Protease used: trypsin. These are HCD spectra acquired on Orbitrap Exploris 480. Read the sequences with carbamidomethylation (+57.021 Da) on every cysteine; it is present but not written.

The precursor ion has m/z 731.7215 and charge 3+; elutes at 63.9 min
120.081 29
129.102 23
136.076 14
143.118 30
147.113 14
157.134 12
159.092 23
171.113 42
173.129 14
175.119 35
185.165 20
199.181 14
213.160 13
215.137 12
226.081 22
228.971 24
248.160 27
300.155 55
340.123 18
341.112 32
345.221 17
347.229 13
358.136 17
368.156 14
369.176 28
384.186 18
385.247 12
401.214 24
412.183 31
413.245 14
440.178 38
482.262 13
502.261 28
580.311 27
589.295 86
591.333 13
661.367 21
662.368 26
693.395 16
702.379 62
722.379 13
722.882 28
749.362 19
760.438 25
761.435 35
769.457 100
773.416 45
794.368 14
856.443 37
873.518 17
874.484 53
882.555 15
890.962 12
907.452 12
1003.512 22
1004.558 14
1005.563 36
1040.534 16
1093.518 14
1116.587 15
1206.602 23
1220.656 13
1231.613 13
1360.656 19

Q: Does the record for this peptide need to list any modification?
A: Yes - deamidation on Q11.

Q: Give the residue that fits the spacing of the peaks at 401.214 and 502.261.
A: Measured gap 101.047 versus residue mass 101.048: a match to threonine (T).

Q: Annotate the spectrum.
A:
mz,ion
175.119,y(1) +R
401.214,y(3) +PE
502.261,y(4) +T
589.295,y(5) +S
702.379,y(6) +L
773.416,y(7) +A
1116.587,y(10) +Q(+0.98)LT
1231.613,y(11) +D
1360.656,y(12) +E
749.362,y(13)^2 +H
890.962,y(16)^2 +LGL
1040.534,y(19)^2 +GEI
171.113,b(2) +IG
300.155,b(3) +E
1206.602,b(11)
384.186,y(3)-NH3
1003.512,y(18)-NH3^2
143.118,a(2)

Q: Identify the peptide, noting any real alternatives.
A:
1. IGEILGLHEDQ(+0.98)LTALSTPER [0.99]

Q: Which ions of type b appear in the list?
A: b2, b3 and b11.

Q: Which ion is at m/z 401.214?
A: The peak at m/z 401.214 belongs to y(3), i.e. the last 3 residues (PER), charge 1+.

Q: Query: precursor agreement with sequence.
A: The calculated m/z is 731.7181, so the error is +4.6 ppm.